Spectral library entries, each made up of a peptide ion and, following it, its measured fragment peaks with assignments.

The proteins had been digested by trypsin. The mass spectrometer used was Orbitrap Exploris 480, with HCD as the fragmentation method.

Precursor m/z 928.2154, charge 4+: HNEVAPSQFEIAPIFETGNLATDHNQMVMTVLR
120.081/42 (imm(F))
183.150/20 (int. PI-CO)
211.146/14 (int. PI)
277.120/22 (int. FE)
423.204/13 (b_8-H2O^2)
432.210/10 (b_8^2)
480.224/14 (b_4)
487.259/12 (int. PIFE)
505.741/29 (b_9^2)
551.259/72 (b_5)
570.262/31 (b_10^2)
589.265/15 (int. PSQFE)
626.806/12 (b_11^2)
662.319/8 (b_12^2)
796.409/24 (y_21^3)
863.405/50 (b_8)
872.452/10
900.456/12 (y_16^2)
923.447/8
950.976/22 (y_17^2)
1007.496/8
1010.472/9 (b_9)
1015.505/15 (y_18^2)
1016.004/24 (y_18^2 isotope)
1080.524/11 (y_19-NH3^2)
1089.037/39 (y_19^2)
1091.566/9 (y_9)
1139.518/51 (b_10)
1145.577/10 (y_20^2)
1185.585/16 (y_21-NH3^2)
1194.103/100 (y_21^2)
1228.652/11 (y_10)
1229.624/33 (y_22^2)
1252.597/12 (b_11)
1286.664/11
1323.643/27 (b_12)
1325.664/10 (y_11-H2O)
1343.664/9 (y_11)
1444.718/14 (y_12)
1515.739/9 (y_13)
Certainty: 99%

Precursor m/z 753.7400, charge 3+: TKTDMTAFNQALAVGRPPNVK
120.082/11 (imm(F))
129.103/100 (y_1-H2O)
147.114/7 (y_1)
185.130/7 (int. AL)
212.141/12 (b_2-H2O)
230.151/46 (b_2)
331.200/10 (b_3)
446.228/8 (b_4)
469.287/9 (y_9^2)
505.739/7 (b_9^2)
514.251/9
525.826/9 (y_10^2)
554.334/24 (y_5)
569.767/9 (b_10^2)
577.268/9 (b_5)
605.284/11 (b_11^2)
720.060/7 (y_20^3)
747.738/10 (p-H2O^3)
749.344/11
755.933/11 (y_14^2)
767.457/51 (y_7)
791.456/13 (y_15^2)
841.974/15 (y_16^2)
842.476/18 (y_16^2 isotope)
866.526/43 (y_8)
896.425/10 (b_8)
907.497/11 (y_17^2)
907.999/13 (y_17^2 isotope)
937.564/72 (y_9)
965.011/15 (y_18^2)
1006.538/7 (y_19-H2O^2)
1007.031/13 (y_19-NH3^2)
1010.462/7 (b_9)
1015.537/51 (y_19^2)
1017.016/7
1050.650/41 (y_10)
1121.691/23 (y_11)
1209.566/9 (b_11)
1249.748/8 (y_12)
1363.798/8 (y_13)
Certainty: 99%

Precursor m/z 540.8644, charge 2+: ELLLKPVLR
101.072/10
102.056/10 (a_1)
104.054/11
110.072/19
120.081/39
127.087/41
129.103/51
143.119/13
175.091/29
175.120/25 (y_1)
187.145/100
203.087/12
215.140/72 (a_2)
243.136/46 (b_2)
356.221/26 (b_3)
419.801/18 (y_7^2)
421.736/22
448.779/49
476.341/10 (y_8^2)
484.327/100 (y_4)
506.294/22
531.862/37 (p-H2O^2)
534.785/29
554.818/58
564.352/9
590.336/16
612.421/57 (y_5)
640.858/24
646.344/11
647.345/13
696.377/12
714.394/22
717.378/12
718.382/21
725.507/62 (y_6)
764.925/25
838.591/41 (y_7)
854.521/10
864.454/15
865.456/57
Certainty: 99%

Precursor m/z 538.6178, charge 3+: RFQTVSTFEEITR
102.056/8 (imm(E))
120.081/75 (imm(F))
175.120/17 (y_1)
221.129/11 (int. TF-CO)
249.125/9 (int. TF)
253.150/8
258.141/16 (b_4-H2O^2)
259.141/9 (y_2-NH3)
276.168/21 (y_2)
277.120/10 (int. FE)
293.679/9
385.221/10
388.223/16
389.254/25 (y_3)
432.239/24 (b_3)
452.246/11
475.253/9 (b_8-H2O^2)
489.260/9
505.292/11 (a_4)
515.275/28 (b_4-H2O)
518.296/69 (y_4)
533.286/82 (b_4)
588.338/16
604.360/21 (a_5)
629.332/13 (y_5-H2O)
632.355/38 (b_5)
647.340/100 (y_5)
701.381/21 (b_6-H2O)
719.390/22 (b_6)
776.406/9
792.437/12 (a_7)
794.409/53 (y_6)
799.399/17
802.429/25 (b_7-H2O)
820.434/27 (b_7)
895.459/24 (y_7)
912.488/7
946.467/21
967.505/8 (b_8)
982.491/55 (y_8)
Certainty: 99%